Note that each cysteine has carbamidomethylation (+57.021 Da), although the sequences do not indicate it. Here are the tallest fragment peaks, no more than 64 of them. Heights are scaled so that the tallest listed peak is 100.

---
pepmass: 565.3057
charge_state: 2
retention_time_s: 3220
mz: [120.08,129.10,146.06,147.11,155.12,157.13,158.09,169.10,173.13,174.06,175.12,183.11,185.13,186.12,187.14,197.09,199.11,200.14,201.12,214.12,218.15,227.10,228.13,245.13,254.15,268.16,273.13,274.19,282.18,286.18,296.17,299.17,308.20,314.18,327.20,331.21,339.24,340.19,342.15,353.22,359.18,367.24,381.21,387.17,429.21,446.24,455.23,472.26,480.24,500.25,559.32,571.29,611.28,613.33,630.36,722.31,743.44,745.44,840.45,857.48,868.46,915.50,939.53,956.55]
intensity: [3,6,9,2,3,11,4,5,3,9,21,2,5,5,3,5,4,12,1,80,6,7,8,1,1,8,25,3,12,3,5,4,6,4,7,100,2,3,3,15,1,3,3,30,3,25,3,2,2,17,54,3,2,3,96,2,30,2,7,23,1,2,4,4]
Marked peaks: 146.06 is a1, 157.13 is LA-CO internal, 158.09 is y1-NH3, 174.06 is b1, 175.12 is y1, 185.13 is LA internal, 186.12 is VN-CO internal, 200.14 is NL-CO internal, 214.12 is VN internal, 228.13 is NL internal, 245.13 is a2, 273.13 is b2, 274.19 is y2, 299.17 is NLA internal, 314.18 is y3-NH3, 327.20 is VNL internal, 331.21 is y3, 359.18 is a3, 387.17 is b3, 429.21 is y4-NH3, 446.24 is y4, 472.26 is a4, 500.25 is b4, 559.32 is y5, 571.29 is b5, 613.33 is y6-NH3, 630.36 is y6, 743.44 is y7, 840.45 is y8-NH3, 857.48 is y8, 939.53 is y9-NH3, 956.55 is y9
Proposed sequence: [Acetyl]-MVNLALDGVR
Confidence: 0.99
Lower-ranked matches: none
Modifications: acetylation on the N-terminus; Elemental formula: C48H84N14O15S; Calculated mass: 1128.5961 Da; Precursor mass error: +0.6 ppm; Organism: Homo sapiens; Order not fixed by the main ion series: none

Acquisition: Taxonomy: Homo sapiens. The method of fragmentation was HCD.